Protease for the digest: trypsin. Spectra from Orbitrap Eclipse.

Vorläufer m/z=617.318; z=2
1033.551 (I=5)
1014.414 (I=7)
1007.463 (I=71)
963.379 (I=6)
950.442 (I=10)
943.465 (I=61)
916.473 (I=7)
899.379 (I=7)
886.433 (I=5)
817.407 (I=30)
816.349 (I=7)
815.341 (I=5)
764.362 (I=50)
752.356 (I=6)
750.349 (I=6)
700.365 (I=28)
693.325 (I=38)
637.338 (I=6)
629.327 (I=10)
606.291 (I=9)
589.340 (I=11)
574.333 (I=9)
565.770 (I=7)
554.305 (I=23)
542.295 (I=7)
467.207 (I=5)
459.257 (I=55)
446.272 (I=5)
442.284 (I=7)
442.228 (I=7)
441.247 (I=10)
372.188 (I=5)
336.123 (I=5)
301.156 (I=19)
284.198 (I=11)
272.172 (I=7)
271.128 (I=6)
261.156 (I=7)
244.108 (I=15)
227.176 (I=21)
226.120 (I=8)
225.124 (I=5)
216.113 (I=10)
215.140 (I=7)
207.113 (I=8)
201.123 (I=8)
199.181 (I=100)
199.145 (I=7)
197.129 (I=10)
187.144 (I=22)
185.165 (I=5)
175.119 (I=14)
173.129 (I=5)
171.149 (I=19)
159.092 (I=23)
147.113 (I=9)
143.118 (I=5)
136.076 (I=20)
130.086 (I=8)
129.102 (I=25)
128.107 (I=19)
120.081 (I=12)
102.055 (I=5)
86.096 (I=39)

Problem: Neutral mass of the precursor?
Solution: It is 1232.621 Da, since (m/z − 1.00728) × 2 gives that value.

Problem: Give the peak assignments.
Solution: y1 +K at 147.113, y2 +N at 261.156, y4 +PT at 459.257, y5 +M(ox) at 606.291, y6 +S at 693.325, y7 +A at 764.362, y8 +W at 950.442, y9 +G at 1007.463, b2 +LI at 227.176, b3 +G at 284.198, y1-18 at 129.102, y1-17 at 130.086, y4-18 at 441.247, y4-17 at 442.228, y5-64 at 542.295, y6-64 at 629.327, y7-64 at 700.365, y8-17^2 at 467.207, y9-64 at 943.465, a2 at 199.181, internal GW-28 at 216.113, internal GW at 244.108, imm. L/I at 86.096, imm. W at 159.092

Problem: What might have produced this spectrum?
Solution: {"LIGWASM(ox)PTNK": "confident"}

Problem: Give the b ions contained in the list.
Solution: b2 and b3.

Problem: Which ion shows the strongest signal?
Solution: The peak at m/z 199.181 comes from a2, that is, the first 2 residues (LI), charge 1+, minus CO.

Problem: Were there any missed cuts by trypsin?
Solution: None present.

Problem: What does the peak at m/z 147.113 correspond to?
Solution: The ion observed at m/z 147.113 is y1. It represents the last residue (K), charge 1+.